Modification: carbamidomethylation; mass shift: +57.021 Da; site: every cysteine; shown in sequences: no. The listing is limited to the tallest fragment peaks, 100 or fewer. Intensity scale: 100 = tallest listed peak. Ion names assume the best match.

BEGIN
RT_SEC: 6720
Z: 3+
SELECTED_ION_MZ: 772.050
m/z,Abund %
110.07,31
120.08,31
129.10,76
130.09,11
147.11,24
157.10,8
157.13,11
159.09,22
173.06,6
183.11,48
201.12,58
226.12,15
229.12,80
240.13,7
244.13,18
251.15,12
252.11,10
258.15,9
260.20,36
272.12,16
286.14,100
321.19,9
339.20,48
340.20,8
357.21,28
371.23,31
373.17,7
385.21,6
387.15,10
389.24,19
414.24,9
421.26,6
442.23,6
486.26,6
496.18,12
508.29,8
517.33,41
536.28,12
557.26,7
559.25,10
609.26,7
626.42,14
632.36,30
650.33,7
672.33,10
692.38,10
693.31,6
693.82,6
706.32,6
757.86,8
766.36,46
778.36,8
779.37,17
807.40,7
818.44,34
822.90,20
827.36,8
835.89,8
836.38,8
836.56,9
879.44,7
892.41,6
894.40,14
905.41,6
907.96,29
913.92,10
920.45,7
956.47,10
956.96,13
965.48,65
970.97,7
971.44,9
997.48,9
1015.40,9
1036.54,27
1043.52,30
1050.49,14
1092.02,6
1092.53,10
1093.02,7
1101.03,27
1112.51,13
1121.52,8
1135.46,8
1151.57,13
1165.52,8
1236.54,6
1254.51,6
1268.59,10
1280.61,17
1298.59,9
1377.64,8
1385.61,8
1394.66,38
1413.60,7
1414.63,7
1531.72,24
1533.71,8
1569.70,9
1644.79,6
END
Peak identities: y1 +K = 147.11, y2 +L = 260.20, y3 +E = 389.24, y4 +K = 517.33, y5 +D = 632.36, y6 +W = 818.44, y8 +AF = 1036.54, y9 +D = 1151.57, y10 +E = 1280.61, y11 +N = 1394.66, y12 +H = 1531.72, y12++ = 766.36, y13 +L = 1644.79, y13++ = 822.90, y14++ +L = 879.44, y15++ +G = 907.96, y16++ +D = 965.48, y18++ +GV = 1043.52, y19++ +D = 1101.03, b2 +LD = 229.12, b3 +G = 286.14, b4 +V = 385.21, b6 +DG = 557.26, y1-H2O = 129.10, y1-NH3 = 130.09, y3-H2O = 371.23, y11-NH3 = 1377.64, y16-H2O++ = 956.47, y16-NH3++ = 956.96, y19-H2O++ = 1092.02, a2 = 201.12, a3 = 258.15, a4 = 357.21, GV internal = 157.10, DG internal = 173.06, DK internal = 244.13, LH internal = 251.15, HN internal = 252.11, DGV internal = 272.12, DKE internal = 373.17, DGVD internal = 387.15, GLLH internal = 421.26, DKEL internal = 486.26, HNED internal = 496.18, WDKE internal = 559.25, imm(H) = 110.07, imm(F) = 120.08, imm(W) = 159.09, y19-H2O++ iso1 = 1092.53
Call: LDGVDGLLHNEDAFWDKELK (99%)
Mods: none | Molecular formula: C104H156N26O34 | Explained intensity: 70% | Bonds covered: 18 of 19 | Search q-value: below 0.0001 | Source protein: Ribosomal protein S1 (rpsA, A0AAI8MLW1) | Organism: Helicobacter cinaedi | Neutral mass: 2313.128 Da | Residues the ladder does not order: A13-F14

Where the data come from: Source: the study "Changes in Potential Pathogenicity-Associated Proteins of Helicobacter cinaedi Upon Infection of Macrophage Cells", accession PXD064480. Source organism: Helicobacter cinaedi CCUG 18818 = ATCC BAA-847. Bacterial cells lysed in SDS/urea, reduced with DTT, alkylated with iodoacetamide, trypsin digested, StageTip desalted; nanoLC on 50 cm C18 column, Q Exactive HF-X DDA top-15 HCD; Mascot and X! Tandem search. Conditions of this sample: strain: ATCC BAA-847. Proteins were proteolysed with trypsin.